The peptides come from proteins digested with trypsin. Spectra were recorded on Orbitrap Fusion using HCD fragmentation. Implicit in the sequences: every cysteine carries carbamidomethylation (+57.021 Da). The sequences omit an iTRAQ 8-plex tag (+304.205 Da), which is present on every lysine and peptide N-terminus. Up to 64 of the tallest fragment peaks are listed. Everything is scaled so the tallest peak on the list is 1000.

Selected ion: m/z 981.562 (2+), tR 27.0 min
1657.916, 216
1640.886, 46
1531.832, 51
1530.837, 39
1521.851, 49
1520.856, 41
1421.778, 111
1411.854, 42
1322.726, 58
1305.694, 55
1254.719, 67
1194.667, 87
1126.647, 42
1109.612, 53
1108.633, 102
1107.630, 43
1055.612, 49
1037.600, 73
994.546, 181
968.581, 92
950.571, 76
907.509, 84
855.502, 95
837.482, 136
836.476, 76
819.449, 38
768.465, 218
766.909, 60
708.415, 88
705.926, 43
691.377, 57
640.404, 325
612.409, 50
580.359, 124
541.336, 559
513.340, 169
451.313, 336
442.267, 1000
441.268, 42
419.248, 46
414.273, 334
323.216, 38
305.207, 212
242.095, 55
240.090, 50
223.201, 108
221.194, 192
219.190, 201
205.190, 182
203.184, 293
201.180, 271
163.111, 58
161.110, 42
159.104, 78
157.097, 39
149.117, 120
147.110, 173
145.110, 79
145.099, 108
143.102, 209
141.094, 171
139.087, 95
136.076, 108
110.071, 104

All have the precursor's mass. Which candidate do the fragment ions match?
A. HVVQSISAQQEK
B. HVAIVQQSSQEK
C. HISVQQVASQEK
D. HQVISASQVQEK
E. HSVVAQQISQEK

Result: A, HVVQSISAQQEK. Ion types: b and y; matched: 20 for A, 8 for B, 6 for C, 6 for D and 6 for E.

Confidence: 0.99
Identified fragments:
442.267: b1
541.336: b2
451.313: y1
414.273: a1
640.404: b3
768.465: b4
994.546: y6
513.340: a2
837.482: b5-H2O
580.359: y2
1421.778: y10
110.071: Imm-H
1108.633: b8-H2O
855.502: b5
968.581: b6
708.415: y3
1194.667: y8
907.509: y5
836.476: y4
950.571: b6-H2O
1037.600: b7-H2O
1254.719: b9
1322.726: y9
1305.694: y9-NH3
1109.612: b8-NH3
612.409: a3
1055.612: b7
1521.851: y11 isotope
1107.630: y7
1126.647: b8
1520.856: y11
819.449: y4-NH3